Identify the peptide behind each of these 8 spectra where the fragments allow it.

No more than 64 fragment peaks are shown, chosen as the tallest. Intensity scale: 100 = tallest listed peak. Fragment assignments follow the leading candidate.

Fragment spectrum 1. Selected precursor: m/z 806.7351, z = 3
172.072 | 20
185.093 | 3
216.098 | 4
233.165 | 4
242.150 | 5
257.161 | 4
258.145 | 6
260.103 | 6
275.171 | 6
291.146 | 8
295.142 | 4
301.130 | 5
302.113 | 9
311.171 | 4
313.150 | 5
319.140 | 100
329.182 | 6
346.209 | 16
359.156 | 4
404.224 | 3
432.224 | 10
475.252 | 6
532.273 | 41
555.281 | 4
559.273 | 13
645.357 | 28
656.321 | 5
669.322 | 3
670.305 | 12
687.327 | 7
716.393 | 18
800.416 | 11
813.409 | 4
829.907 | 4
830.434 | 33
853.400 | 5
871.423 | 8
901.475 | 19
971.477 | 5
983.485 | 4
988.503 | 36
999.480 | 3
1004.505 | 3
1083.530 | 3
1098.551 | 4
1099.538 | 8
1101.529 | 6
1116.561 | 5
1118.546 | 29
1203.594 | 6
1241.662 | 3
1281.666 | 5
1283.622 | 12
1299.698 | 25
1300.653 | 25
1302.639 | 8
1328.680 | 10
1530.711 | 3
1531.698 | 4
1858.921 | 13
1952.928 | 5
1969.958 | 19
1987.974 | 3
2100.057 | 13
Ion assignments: y2 at 275.171, y3 at 346.209, y4 at 475.252, y5 at 532.273, y6 at 645.357, y7 at 716.393, y8 at 830.434, y9 at 901.475, y10 at 988.503, y11 at 1116.561, y12 at 1203.594, y13 at 1300.653, y15 at 1530.711, y16 2+ at 829.907, y18 at 1858.921, y20 at 2100.057, b2 at 172.072, b3 at 319.140, b4 at 432.224, b10 at 1118.546, b12 at 1302.639, y2-H2O at 257.161, y2-NH3 at 258.145, y3-NH3 at 329.182, y8-NH3 at 813.409, y10-NH3 at 971.477, y11-H2O at 1098.551, y11-NH3 at 1099.538, y13-NH3 at 1283.622, y19-NH3 at 1969.958, b3-H2O at 301.130, b3-NH3 at 302.113, b10-NH3 at 1101.529, a3 at 291.146, int. PS at 185.093, int. QS at 216.098, int. IQ at 242.150, int. PSQ-H2O at 295.142, int. PSQ at 313.150, int. KDD at 359.156
Best candidate: NGFIQSLKDDPSQSANALGEAQK 0.75

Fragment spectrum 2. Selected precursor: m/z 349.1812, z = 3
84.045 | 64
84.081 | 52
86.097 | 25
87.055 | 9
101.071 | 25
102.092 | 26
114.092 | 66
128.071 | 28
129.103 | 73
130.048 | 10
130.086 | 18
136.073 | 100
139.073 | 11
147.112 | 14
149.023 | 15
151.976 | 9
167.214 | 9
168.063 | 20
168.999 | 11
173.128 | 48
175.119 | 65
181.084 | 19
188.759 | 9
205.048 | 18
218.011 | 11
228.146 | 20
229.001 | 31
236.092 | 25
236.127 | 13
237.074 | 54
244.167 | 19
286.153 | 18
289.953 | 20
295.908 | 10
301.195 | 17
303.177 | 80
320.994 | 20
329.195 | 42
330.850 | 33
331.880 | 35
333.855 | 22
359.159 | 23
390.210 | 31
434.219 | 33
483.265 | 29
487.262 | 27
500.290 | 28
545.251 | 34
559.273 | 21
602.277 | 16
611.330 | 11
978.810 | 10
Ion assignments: y1 at 175.119, y2 at 303.177, y3 at 434.219, y8 2+ at 487.262, b2 at 228.146, b3 at 329.195, b5 at 483.265, b6 at 611.330, y2-NH3 at 286.153, y4-NH3 at 545.251, y5-NH3 at 602.277, a3 at 301.195, immonium Q-NH3 at 84.045, immonium Q at 101.071
Best candidate: ARTPGQMQR as its M+1 isotope 0.90
Mods: none; Share of listed intensity explained: 33%

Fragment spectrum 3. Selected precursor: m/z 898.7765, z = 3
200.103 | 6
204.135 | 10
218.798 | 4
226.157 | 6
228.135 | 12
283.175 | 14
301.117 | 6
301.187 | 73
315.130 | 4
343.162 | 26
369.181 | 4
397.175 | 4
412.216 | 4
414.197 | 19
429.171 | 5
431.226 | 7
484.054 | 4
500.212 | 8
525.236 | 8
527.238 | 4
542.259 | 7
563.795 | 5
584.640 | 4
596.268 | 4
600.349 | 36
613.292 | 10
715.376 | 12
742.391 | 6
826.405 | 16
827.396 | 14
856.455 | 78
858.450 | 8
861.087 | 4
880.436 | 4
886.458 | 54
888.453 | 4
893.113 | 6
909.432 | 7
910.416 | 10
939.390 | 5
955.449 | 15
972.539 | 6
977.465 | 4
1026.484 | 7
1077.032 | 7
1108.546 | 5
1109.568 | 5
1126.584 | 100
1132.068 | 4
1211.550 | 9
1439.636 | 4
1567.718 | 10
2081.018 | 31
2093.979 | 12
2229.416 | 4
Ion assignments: y2 at 204.135, y3 at 301.187, y6 at 600.349, y7 at 715.376, y11 at 1126.584, y11 2+ at 563.795, y19 at 2081.018, b2 at 228.135, b3 at 343.162, b4 at 414.197, b5 at 542.259, b6 at 613.292, b11 at 1211.550, b13 at 1439.636, b14 at 1567.718, b19 at 2093.979, y3-H2O at 283.175, y8-H2O at 826.405, y8-NH3 at 827.396, y11-NH3 at 1109.568, y21-NH3 2+ at 1132.068, b4-NH3 at 397.175, b5-NH3 at 525.236, b6-NH3 at 596.268, int. AQ at 200.103, int. PK at 226.157, int. DAQ at 315.130, int. PGKE at 412.216, int. NDAQ at 429.171
Best candidate: LNDAQAPKEEDNNKPGKEDGNKPGK as its M+1 isotope 0.98
Mods: none; Share of listed intensity explained: 63%

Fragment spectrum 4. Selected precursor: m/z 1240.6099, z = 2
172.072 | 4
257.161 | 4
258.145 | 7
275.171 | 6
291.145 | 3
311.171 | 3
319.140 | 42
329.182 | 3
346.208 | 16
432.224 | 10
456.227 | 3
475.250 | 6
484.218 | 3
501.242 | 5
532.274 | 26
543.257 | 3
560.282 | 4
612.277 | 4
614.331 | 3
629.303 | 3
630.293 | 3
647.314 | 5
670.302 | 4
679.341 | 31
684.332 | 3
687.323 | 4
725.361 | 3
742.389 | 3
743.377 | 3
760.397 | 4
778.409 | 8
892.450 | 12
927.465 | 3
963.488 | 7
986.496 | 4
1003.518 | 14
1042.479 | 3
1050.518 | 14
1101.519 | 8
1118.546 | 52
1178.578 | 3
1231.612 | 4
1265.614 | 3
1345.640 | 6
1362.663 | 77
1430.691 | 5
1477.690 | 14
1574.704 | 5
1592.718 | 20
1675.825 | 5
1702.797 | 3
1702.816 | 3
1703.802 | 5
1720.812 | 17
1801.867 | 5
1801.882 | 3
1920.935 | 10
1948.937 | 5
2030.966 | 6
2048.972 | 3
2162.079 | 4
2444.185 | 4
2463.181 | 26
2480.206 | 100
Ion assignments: y2 at 275.171, y3 at 346.208, y4 at 475.250, y5 at 532.274, y6 at 679.341, y7 at 778.409, y8 at 892.450, y9 at 963.488, y10 at 1050.518, y11 at 1178.578, y12 at 1265.614, y13 at 1362.663, y14 at 1477.690, y15 at 1592.718, y16 at 1720.812, y18 at 1920.935, y19 at 2048.972, y20 at 2162.079, b2 at 172.072, b3 at 319.140, b4 at 432.224, b5 at 560.282, b6 at 647.314, b7 at 760.397, b9 at 1003.518, b10 at 1118.546, b13 at 1430.691, b16 at 1702.797, b17 at 1801.867, b18 at 1948.937, y2-H2O at 257.161, y2-NH3 at 258.145, y3-NH3 at 329.182, y13-NH3 at 1345.640, y15-H2O at 1574.704, y19-H2O at 2030.966, b5-NH3 at 543.257, b6-H2O at 629.303, b6-NH3 at 630.293, b7-H2O at 742.389, b7-NH3 at 743.377, b9-NH3 at 986.496, b10-NH3 at 1101.519, a3 at 291.145, prec at 2480.206, b16 isotope at 1703.802
Best candidate: NGFIQSLKDDPSQSANVFGEAQK 0.75

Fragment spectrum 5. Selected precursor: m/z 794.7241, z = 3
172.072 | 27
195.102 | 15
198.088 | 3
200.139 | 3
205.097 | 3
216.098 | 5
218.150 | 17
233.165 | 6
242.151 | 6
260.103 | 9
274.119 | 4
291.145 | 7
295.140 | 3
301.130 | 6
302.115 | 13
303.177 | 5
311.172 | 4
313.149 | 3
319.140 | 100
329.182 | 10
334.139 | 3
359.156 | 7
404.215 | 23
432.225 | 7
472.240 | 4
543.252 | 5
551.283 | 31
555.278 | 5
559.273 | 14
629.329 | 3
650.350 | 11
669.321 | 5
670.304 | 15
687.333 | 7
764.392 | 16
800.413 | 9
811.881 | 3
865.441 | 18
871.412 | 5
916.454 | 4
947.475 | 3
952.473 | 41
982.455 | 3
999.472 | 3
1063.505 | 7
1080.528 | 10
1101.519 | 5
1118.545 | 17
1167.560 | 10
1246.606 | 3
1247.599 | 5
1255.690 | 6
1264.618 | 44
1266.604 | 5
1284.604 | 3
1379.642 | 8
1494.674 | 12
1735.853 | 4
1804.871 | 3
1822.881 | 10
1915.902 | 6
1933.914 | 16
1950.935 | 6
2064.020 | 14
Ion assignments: y2 at 218.150, y4 at 404.215, y5 at 551.283, y6 at 650.350, y7 at 764.392, y8 at 865.441, y9 at 952.473, y10 at 1080.528, y11 at 1167.560, y12 at 1264.618, y13 at 1379.642, y14 at 1494.674, y15 2+ at 811.881, y16 at 1735.853, y17 at 1822.881, y18 at 1950.935, y19 at 2064.020, b2 at 172.072, b3 at 319.140, b4 at 432.225, b10 at 1118.545, b17 2+ at 916.454, y2-H2O at 200.139, y3-H2O at 329.182, y10-NH3 at 1063.505, y12-H2O at 1246.606, y12-NH3 at 1247.599, y17-H2O at 1804.871, y18-NH3 at 1933.914, b3-H2O at 301.130, b3-NH3 at 302.115, b5-NH3 at 543.252, b10-NH3 at 1101.519, a3 at 291.145, int. QS-H2O at 198.088, int. GF at 205.097, int. QS at 216.098, int. IQ at 242.151, int. PSQ-H2O at 295.140, int. PSQ at 313.149, int. FGE at 334.139, int. KDD at 359.156, int. LKDD at 472.240
Best candidate: NGFIQSLKDDPSQSTNVFGEAK 0.75

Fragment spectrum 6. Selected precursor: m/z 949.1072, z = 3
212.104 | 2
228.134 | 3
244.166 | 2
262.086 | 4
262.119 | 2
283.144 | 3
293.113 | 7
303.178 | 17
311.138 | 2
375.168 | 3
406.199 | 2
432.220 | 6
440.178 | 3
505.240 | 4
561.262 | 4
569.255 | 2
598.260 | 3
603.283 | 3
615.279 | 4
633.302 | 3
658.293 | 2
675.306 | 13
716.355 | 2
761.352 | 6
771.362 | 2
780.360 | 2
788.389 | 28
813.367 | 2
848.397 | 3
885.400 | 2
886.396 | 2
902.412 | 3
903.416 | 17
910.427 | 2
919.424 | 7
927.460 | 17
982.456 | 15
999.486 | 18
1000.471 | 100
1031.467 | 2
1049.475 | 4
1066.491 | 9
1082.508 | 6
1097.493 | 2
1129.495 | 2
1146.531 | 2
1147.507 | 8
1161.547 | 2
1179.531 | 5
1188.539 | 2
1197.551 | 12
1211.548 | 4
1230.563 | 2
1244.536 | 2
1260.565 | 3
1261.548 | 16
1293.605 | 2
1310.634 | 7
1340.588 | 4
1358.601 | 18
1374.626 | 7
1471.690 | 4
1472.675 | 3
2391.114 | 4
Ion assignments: y2 at 303.178, y3 at 432.220, y4 at 561.262, y5 at 675.306, y6 at 788.389, y7 at 903.416, y8 at 1000.471, y9 at 1147.507, y10 at 1261.548, y11 at 1374.626, b2 at 262.119, b4 at 505.240, b5 at 633.302, b6 at 761.352, b7 at 848.397, b8 at 919.424, b9 at 1066.491, b10 2+ at 615.279, b11 at 1358.601, b12 at 1471.690, y6-NH3 at 771.362, y7-H2O at 885.400, y7-NH3 at 886.396, y8-H2O at 982.456, y9-H2O at 1129.495, y10-CH4SO at 1197.551, y11-CH4SO at 1310.634, b9-NH3 at 1049.475, b10-H2O at 1211.548, b11-H2O at 1340.588, int. LN at 228.134, int. NM(+15.99) at 262.086, int. FY-CO at 283.144, int. YE at 293.113, int. FY at 311.138, int. LNM(+15.99) at 375.168, int. YEI at 406.199, int. FYE at 440.178, int. PN(+0.98)LNE at 569.255
Best candidate: FNKDQQSAFYEILNM(+15.99)PN(+0.98)LNEEQR 0.99
Mods: oxidation on M15 and deamidation on N17; Precursor error: -0.9 ppm; Share of listed intensity explained: 79%

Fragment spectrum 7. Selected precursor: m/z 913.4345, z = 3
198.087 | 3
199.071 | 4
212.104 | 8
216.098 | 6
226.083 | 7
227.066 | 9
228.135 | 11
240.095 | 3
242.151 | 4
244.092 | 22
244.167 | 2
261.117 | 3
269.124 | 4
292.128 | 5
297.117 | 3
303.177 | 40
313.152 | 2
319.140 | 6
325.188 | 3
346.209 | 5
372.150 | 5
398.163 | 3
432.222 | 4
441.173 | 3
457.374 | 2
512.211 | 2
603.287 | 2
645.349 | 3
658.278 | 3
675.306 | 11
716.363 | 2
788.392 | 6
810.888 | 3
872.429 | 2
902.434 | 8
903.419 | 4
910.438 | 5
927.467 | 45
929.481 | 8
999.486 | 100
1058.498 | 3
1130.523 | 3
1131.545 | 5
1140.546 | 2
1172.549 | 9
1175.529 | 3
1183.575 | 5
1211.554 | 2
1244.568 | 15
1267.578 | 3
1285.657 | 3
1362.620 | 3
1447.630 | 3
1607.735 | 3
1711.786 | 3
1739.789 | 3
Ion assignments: y2 at 303.177, y3 at 432.222, y5 at 675.306, y6 at 788.392, y7 at 902.434, y8 at 999.486, y5-NH3 at 658.278, int. PN at 212.104, int. NE-CO at 216.098, int. NE-H2O at 226.083, int. LN at 228.135, int. NE at 244.092, int. PNL at 325.188
Best candidate: NKEQQNAFYEILNM(+15.99)PNLNEEQR 0.80 or NEKQQNAFYEILNM(+15.99)PNLNEEQR 0.05
Two adjacent residues could be the other way round.

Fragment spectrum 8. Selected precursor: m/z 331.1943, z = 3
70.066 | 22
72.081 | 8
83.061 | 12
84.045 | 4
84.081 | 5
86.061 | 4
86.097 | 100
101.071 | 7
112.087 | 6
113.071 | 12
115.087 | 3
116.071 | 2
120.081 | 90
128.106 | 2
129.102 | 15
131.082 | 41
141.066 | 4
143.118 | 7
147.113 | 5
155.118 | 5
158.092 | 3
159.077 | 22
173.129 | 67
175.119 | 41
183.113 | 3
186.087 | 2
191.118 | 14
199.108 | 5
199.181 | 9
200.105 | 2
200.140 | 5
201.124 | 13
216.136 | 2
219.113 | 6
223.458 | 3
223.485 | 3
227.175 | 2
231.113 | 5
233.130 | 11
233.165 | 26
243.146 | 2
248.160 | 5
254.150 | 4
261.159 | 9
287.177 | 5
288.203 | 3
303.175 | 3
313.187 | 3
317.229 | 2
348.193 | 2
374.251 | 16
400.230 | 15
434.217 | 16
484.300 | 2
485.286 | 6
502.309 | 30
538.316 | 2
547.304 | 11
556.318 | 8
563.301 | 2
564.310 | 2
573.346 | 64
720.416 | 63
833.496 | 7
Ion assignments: y1 at 175.119, y2 at 317.229, y3 at 374.251, y4 at 502.309, y5 at 573.346, y5 2+ at 287.177, y6 at 720.416, y7 at 833.496, b2 at 159.077, y1-NH3 at 158.092, y4-H2O at 484.300, y4-NH3 at 485.286, y4-NH3 2+ at 243.146, y5-NH3 at 556.318, b2-H2O at 141.066, b3-H2O at 254.150, b8-H2O 2+ at 400.230, a2 at 131.082, int. SL-CO at 173.129, int. SL-H2O at 183.113, int. QG at 186.087, int. FA-CO at 191.118, int. AQ at 200.105, int. GK(+14.02) at 200.140, int. SL at 201.124, int. FA at 219.113, int. LF-CO at 233.165, int. LF at 261.159, int. SLF at 348.193, immonium Q-NH3 at 84.045, immonium L/I at 86.097, immonium Q at 101.071, immonium R-NH3 at 112.087, immonium F at 120.081
Best candidate: ASLFAQGK(+14.02)R 0.90
Mods: methylation on K8; Precursor error: +0.0 ppm; Share of listed intensity explained: 79%

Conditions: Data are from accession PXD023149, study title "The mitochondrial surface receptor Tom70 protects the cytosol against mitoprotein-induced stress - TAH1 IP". The specimen is from Saccharomyces cerevisiae. The study examines how the mitochondrial outer membrane receptor Tom70 recruits cytosolic chaperones and protects the cytosol from mitochondrial precursor stress. This dataset is a GFP-Trap co-immunoprecipitation of a Tah1-related bait from yeast lysates analysed by LC-MS/MS to identify interaction partners. Proteolytic enzyme: trypsin. Acquisition instrument: Q Exactive HF. Fragments with a clear isotope pattern were recalculated as singly charged ions.